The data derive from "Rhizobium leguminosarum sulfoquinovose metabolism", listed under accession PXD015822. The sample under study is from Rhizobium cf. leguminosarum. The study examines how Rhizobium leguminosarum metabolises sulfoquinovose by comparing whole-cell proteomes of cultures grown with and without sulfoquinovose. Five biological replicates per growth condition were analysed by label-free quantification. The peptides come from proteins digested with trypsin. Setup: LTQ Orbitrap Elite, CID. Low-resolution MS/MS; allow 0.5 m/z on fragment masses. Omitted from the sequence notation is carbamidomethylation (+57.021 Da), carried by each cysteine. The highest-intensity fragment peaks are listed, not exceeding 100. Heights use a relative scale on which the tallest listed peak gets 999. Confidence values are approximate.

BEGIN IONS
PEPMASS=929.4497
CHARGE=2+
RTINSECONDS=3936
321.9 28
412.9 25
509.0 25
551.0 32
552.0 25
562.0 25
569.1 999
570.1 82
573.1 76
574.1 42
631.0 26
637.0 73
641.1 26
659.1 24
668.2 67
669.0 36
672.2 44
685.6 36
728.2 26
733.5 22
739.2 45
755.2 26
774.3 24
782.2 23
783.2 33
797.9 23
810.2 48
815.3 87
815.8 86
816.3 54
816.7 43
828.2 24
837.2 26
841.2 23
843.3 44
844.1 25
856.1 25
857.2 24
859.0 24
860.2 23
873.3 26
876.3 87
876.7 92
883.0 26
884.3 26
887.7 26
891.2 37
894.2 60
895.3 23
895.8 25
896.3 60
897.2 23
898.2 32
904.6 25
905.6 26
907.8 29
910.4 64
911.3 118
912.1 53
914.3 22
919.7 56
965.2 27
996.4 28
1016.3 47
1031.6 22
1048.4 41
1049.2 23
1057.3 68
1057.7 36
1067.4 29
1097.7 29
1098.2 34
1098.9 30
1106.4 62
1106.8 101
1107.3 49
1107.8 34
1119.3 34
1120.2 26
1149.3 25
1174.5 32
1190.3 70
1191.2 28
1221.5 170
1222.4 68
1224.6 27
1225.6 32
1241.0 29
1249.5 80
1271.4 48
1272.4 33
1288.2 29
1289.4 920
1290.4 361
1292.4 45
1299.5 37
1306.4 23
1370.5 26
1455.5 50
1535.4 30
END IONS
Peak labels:
569.1 y5
668.2 y6
739.2 y7
810.2 y8
996.4 y9
1221.5 y11
1292.4 y12
637.0 b6
1048.4 b9
1119.3 b10
1190.3 b11
1289.4 b12
1106.4 y10-H2O
1271.4 b12-H2O
570.1 y5 isotope
669.0 y6 isotope
1049.2 b9 isotope
1120.2 b10 isotope
1191.2 b11 isotope
1222.4 y11 isotope
1290.4 b12 isotope
What it could be: {"MAAEYAPQWAAVPPAER": "almost certain, 99%"}
Molecular formula: C84H124N22O24S | Matched intensity: 52% | Termini: one end was not made by the enzyme